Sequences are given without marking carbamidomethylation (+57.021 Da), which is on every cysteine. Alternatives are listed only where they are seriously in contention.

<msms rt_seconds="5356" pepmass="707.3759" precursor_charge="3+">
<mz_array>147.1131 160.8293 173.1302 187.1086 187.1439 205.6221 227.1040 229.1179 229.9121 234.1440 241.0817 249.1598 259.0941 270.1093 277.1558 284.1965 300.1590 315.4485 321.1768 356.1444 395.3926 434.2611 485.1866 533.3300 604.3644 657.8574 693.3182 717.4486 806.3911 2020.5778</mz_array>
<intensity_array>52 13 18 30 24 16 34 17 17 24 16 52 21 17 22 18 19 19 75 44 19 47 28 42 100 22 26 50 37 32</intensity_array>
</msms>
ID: YLADTLEPEEELLAVISSK
ID confidence: almost certain, 99%
Monoisotopic mass: 2119.0936 Da; Mass error: +5.8 ppm; Intensity explained: 72%; Bonds covered: 9 of 18; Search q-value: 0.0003; Residues whose order the peaks leave open: Y1-L2, A3-E7, P8-L12
What each peak is: {"y1 +K": 147.1131, "y2 +S": 234.1440, "y3 +S": 321.1768, "y4 +I": 434.2611, "y5 +V": 533.3300, "y6 +A": 604.3644, "y7 +L": 717.4486, "y12++": 657.8574, "b2 +YL": 277.1558, "b7": 806.3911, "a2": 249.1598, "internal EP": 227.1040, "internal EE-H2O": 241.0817, "internal EE": 259.0941, "internal LAV": 284.1965, "internal EPE": 356.1444, "internal EPEE": 485.1866}

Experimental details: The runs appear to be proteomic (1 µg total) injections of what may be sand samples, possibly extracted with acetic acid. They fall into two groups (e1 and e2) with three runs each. Protein cleavage by trypsin. Fragmentation used: HCD.